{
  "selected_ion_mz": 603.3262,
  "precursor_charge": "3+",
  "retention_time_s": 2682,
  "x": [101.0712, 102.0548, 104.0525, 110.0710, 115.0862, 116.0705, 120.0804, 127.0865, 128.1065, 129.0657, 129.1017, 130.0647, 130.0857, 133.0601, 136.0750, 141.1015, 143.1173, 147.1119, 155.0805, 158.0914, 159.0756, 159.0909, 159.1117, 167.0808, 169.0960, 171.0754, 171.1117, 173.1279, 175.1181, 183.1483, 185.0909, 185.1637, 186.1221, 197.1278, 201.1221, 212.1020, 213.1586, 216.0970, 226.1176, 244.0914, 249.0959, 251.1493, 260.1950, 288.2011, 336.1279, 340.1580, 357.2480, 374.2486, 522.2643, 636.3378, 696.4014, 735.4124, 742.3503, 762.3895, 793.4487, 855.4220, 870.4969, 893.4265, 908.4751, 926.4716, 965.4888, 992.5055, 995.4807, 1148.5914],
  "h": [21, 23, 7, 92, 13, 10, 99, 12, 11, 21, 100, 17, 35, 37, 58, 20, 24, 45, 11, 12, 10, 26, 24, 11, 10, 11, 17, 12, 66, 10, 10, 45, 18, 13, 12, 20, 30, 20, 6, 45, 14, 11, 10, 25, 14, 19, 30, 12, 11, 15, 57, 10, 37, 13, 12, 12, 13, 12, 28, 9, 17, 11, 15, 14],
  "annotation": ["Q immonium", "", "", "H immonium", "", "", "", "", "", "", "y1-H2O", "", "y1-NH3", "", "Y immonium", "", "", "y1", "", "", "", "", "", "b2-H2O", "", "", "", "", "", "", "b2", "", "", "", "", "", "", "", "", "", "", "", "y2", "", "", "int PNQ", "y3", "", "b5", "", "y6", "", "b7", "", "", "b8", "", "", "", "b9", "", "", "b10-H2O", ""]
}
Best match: (ac)-AAVHTYGIASVPNQPLK
Estimated confidence: medium, 80%
Could also be: none of these - very low, 20%
Precursor neutral mass: 1806.957 Da

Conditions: organism=Homo sapiens. The digest was prepared with trypsin. MS/MS on Q Exactive, fragmentation by HCD.